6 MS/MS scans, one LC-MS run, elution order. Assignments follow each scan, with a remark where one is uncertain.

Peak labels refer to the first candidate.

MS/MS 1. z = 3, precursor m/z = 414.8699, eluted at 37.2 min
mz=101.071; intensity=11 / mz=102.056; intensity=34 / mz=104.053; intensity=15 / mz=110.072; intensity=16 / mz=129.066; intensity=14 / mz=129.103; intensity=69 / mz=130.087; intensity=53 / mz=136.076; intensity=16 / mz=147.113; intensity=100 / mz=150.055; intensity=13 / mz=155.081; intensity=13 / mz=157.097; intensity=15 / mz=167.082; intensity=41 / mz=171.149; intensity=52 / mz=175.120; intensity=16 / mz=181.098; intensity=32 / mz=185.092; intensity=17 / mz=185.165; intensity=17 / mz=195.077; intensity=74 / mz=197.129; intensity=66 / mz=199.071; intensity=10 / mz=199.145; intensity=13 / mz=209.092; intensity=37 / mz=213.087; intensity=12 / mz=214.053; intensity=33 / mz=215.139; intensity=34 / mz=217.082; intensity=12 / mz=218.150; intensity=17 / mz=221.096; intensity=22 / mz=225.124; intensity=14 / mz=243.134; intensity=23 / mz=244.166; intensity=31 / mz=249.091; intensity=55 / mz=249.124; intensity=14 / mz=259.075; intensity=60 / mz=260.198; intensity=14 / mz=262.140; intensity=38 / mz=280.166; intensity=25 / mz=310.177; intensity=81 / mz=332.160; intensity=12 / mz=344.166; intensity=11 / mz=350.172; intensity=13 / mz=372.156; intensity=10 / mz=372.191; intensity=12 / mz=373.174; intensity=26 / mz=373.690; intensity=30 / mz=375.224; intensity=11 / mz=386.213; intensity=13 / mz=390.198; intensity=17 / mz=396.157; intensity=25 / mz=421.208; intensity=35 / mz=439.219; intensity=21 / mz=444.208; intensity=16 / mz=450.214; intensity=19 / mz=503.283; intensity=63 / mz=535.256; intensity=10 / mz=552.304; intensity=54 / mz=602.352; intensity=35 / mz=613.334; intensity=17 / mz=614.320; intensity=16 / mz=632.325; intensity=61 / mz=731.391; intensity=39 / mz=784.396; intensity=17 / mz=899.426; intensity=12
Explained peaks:
- 147.113: y1
- 260.198: y2
- 613.334: y5
- 784.396: y7
- 899.426: y8
- 450.214: y8^2+
- 243.134: b2
- 129.103: y1-H2O
- 130.087: y1-NH3
- 225.124: b2-H2O
- 102.056: a1
- 215.139: a2
- 110.072: imm H
Potential peptides:
#1 ELTDGNSEHLK, 99%
PTMs: none
Formula: C51H83N15O21
Stretches of unproven order: E1-L2, G5-N6, S7-H9

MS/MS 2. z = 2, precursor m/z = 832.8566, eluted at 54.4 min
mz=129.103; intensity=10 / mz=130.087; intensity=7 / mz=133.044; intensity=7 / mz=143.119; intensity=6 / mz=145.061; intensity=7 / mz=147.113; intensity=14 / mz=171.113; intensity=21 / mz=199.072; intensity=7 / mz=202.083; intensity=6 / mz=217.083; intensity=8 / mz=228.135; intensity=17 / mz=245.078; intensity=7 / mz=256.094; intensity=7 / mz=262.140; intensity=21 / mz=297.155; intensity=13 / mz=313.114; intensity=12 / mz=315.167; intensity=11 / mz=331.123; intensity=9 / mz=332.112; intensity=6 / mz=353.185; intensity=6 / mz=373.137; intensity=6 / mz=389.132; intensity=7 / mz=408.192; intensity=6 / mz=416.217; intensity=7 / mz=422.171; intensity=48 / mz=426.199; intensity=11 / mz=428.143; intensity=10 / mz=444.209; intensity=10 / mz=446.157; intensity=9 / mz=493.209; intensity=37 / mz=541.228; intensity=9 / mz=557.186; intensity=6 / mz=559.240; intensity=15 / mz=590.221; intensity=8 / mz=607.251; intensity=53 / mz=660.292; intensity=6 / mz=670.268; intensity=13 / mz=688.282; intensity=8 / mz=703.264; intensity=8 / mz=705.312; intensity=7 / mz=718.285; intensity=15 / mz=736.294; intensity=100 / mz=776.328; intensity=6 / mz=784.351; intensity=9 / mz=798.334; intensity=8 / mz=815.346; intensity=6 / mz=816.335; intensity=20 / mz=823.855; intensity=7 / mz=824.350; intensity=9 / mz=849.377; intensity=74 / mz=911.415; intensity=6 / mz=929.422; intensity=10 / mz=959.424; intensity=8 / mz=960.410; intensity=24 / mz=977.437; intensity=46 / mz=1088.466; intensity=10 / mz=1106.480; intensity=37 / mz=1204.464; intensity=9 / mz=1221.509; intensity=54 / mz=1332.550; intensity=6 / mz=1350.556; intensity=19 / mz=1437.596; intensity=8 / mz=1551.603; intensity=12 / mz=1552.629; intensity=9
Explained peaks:
- 147.113: y1
- 262.140: y2
- 422.171: y3
- 493.209: y4
- 607.251: y5
- 736.294: y6
- 849.377: y7
- 977.437: y8
- 1106.480: y9
- 1221.509: y10
- 1350.556: y11
- 1437.596: y12
- 171.113: b2
- 228.135: b3
- 315.167: b4
- 444.209: b5
- 559.240: b6
- 688.282: b7
- 816.335: b8
- 929.422: b9
- 129.103: y1-H2O
- 130.087: y1-NH3
- 590.221: y5-NH3
- 718.285: y6-H2O
- 959.424: y8-H2O
- 960.410: y8-NH3
- 1088.466: y9-H2O
- 1332.550: y11-H2O
- 297.155: b4-H2O
- 426.199: b5-H2O
- 541.228: b6-H2O
- 670.268: b7-H2O
- 798.334: b8-H2O
- 911.415: b9-H2O
- 143.119: a2
- 416.217: a5
- 823.855: p-H2O^2+
- 824.350: p-NH3^2+
- 145.061: GS internal
- 199.072: SE-H2O internal
- 202.083: GGS internal
- 217.083: SE internal
- 245.078: ED internal
- 331.123: GGSE internal
- 332.112: SED internal
- 373.137: DEQ internal
- 389.132: GSED internal
- 133.044: imm C(cam)
Potential peptides:
#1 LGGSEDEQIQ[+0.9840]NAC[+57.0215]DK, 95%
PTMs: deamidation on Q10 and carbamidomethylation on C13
Formula: C65H105N19O30S
Stretches of unproven order: L1-G2

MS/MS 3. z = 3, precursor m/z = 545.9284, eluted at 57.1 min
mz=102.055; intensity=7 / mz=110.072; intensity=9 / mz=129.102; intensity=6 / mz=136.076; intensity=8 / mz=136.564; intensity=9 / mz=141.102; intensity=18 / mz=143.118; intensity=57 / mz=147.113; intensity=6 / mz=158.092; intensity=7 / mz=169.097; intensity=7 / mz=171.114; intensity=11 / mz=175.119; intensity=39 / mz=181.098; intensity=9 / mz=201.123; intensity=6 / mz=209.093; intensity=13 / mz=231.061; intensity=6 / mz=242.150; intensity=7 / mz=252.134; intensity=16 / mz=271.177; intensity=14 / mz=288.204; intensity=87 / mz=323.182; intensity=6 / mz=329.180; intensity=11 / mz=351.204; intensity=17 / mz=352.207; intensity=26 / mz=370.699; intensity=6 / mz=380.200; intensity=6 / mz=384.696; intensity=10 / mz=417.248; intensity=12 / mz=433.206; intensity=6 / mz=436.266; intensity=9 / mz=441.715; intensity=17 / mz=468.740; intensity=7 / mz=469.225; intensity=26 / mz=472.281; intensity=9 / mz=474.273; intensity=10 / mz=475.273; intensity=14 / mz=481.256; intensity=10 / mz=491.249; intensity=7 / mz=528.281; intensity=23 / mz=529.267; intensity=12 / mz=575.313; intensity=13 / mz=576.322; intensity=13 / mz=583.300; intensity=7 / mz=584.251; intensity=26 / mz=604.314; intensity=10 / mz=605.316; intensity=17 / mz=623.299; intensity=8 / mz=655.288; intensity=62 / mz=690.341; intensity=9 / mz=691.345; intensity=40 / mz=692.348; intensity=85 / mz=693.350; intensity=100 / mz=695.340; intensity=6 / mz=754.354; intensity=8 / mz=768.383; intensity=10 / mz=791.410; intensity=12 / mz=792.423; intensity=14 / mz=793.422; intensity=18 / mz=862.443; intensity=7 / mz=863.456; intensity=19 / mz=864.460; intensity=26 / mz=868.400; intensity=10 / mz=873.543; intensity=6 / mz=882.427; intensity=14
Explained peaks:
- 175.119: y1
- 469.225: y3
- 584.251: y4
- 655.288: y5
- 754.354: y6
- 868.400: y7
- 323.182: b2
- 436.266: b3
- 583.300: b4
- 768.383: b6
- 384.696: b6^2+
- 882.427: b7
- 441.715: b7^2+
- 491.249: b8^2+
- 158.092: y1-NH3
- 576.322: b5-CH4SO
- 623.299: b5-NH3
- 433.206: b7-NH3^2+
- 110.072: imm H
- 136.076: imm Y
Potential peptides:
#1 K[+57.0215]HIM[+15.9949]GQNVADYMR, 40%
#2 KH[+57.0215]IM[+15.9949]GQNVADYMR, 25%
#3 [+57.0215]-KHIM[+15.9949]GQNVADYMR, 10%
Localization is not certain.

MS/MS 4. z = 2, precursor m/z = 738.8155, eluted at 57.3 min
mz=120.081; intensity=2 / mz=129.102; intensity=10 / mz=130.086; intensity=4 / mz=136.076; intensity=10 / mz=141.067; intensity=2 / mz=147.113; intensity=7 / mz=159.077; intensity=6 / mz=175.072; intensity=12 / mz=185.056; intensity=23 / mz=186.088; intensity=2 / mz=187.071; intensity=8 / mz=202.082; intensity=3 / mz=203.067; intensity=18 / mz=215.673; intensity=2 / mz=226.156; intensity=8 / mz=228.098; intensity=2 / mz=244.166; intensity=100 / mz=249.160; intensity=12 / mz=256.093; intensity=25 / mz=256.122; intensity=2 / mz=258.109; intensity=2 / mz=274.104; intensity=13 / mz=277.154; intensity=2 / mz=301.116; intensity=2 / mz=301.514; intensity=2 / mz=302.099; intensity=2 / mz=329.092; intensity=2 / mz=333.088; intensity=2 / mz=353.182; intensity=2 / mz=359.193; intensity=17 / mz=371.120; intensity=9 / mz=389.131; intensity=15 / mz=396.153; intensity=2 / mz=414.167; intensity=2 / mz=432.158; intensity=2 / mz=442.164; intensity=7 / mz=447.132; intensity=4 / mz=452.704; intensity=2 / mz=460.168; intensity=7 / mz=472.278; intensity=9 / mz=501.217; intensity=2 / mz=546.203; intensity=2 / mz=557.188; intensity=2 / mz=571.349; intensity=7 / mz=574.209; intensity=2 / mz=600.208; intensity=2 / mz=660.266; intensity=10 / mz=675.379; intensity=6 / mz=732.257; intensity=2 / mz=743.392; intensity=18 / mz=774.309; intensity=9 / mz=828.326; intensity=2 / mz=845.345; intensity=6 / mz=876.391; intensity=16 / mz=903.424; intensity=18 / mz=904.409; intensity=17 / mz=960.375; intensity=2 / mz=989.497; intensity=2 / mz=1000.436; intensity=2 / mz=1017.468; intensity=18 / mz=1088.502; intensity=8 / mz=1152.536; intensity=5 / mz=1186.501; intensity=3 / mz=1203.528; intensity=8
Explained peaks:
- 147.113: y1
- 244.166: y2
- 359.193: y3
- 472.278: y4
- 571.349: y5
- 743.392: y7
- 903.424: y8
- 1017.468: y9
- 1088.502: y10
- 1203.528: y11
- 203.067: b2
- 274.104: b3
- 389.131: b4
- 460.168: b5
- 574.209: b6
- 129.102: y1-H2O
- 130.086: y1-NH3
- 226.156: y2-H2O
- 1000.436: y9-NH3
- 1186.501: y11-NH3
- 185.056: b2-H2O
- 256.093: b3-H2O
- 371.120: b4-H2O
- 557.188: b6-NH3
- 175.072: a2
- 141.067: SA-H2O internal
- 159.077: SA internal
- 186.088: AN internal
- 187.071: AD internal
- 258.109: ADA internal
- 301.116: DAN internal
- 333.088: C[+57.0215]GD internal
- 432.158: C[+57.0215]GDV internal
- 447.132: NC[+57.0215]GD internal
Potential peptides:
#1 N[+0.9840]SADANC[+57.0215]GDVIDPK, 99%
PTMs: deamidation on N1 and carbamidomethylation on C7
Formula: C58H93N17O26S
Stretches of unproven order: N1-S2, G8-D9

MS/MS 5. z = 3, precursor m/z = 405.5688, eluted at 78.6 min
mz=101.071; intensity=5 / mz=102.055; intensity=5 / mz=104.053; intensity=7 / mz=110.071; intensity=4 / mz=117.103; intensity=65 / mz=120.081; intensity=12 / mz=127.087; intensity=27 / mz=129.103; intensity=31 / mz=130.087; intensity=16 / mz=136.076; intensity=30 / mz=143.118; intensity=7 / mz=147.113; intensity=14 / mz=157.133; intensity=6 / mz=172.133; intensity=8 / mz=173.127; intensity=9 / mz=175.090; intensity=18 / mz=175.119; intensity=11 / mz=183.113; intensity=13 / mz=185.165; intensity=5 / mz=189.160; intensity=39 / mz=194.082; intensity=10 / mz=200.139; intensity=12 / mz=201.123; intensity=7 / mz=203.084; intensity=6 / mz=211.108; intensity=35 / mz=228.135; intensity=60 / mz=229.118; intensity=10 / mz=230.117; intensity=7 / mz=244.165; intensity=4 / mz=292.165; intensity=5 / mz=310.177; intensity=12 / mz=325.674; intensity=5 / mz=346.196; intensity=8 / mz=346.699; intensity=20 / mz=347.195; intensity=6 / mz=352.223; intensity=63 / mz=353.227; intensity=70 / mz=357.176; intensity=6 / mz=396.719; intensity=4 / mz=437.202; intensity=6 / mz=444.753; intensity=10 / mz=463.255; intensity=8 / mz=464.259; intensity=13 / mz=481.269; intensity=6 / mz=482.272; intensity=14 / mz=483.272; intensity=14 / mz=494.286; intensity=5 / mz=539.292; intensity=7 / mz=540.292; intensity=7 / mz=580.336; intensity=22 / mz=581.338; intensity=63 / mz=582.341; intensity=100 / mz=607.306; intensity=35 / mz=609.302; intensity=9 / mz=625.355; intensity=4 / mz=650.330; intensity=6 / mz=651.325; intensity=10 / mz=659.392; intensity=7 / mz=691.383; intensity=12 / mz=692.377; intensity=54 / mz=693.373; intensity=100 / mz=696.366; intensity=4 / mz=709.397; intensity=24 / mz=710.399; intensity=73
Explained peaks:
- 147.113: y1
- 244.165: y2
- 659.392: y5
- 444.753: y7^2+
- 494.286: y8^2+
- 228.135: b3
- 129.103: y1-H2O
- 130.087: y1-NH3
- 200.139: a3
- 101.071: imm Q
- 104.053: imm M
Potential peptides:
#1 GGIVTQVK[+57.0215]MPK, 35%

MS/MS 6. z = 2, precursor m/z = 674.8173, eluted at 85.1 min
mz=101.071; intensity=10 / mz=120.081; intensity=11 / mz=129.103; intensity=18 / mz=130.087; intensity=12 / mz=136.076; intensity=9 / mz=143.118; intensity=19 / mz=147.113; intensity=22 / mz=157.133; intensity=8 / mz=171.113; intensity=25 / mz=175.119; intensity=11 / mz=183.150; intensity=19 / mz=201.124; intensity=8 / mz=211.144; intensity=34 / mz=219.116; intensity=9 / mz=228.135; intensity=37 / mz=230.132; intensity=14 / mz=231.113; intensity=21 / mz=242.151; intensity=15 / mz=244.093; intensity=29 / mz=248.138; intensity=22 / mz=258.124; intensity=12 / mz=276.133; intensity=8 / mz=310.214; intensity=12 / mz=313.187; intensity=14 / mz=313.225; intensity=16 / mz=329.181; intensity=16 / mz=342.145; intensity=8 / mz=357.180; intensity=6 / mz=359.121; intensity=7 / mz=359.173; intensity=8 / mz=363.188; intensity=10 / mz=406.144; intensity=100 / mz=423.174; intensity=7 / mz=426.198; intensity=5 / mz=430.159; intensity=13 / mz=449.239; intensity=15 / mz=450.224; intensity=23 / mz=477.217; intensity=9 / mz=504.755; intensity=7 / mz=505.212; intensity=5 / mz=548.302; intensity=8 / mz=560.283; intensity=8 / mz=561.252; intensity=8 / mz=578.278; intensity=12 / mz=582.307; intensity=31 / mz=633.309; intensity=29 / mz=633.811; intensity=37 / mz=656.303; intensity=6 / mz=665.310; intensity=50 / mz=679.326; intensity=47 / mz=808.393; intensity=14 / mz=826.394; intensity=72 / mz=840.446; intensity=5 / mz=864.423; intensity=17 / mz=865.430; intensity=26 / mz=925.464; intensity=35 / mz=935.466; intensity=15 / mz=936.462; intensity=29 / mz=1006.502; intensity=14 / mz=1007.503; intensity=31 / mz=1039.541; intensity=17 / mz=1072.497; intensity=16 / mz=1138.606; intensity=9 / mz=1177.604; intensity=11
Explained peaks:
- 147.113: y1
- 363.188: y3
- 450.224: y4
- 578.278: y5
- 679.326: y6
- 826.394: y7
- 925.464: y8
- 276.133: b2
- 423.174: b3
- 129.103: y1-H2O
- 130.087: y1-NH3
- 561.252: y5-NH3
- 258.124: b2-H2O
- 359.173: b3-CH4SO
- 406.144: b3-NH3
- 505.212: b4-NH3
- 101.071: a1
- 248.138: a2
- 665.310: p-H2O^2+
- 120.081: imm F
Potential peptides:
#1 QFM[+15.9949]VFTQSSEK picked at isotope +1, 99%
PTMs: oxidation on M3
Formula: C59H90N14O20S
Stretches of unproven order: Q1-F2, S9-E10

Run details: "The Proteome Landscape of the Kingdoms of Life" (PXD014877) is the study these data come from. A survey of the proteomes of about 100 taxonomically diverse organisms from all kingdoms of life (bacteria, archaea, protists, fungi, plants, animals), measured with one standardized workflow using a microstructured chromatography column. Eukaryotic digests were split into 8 high-pH reversed-phase fractions, while prokaryotes were measured as single runs. The data are used to compare proteome composition across species and to train peptide property prediction. The peptides result from digestion with trypsin. MS/MS on Q Exactive, fragmentation by HCD.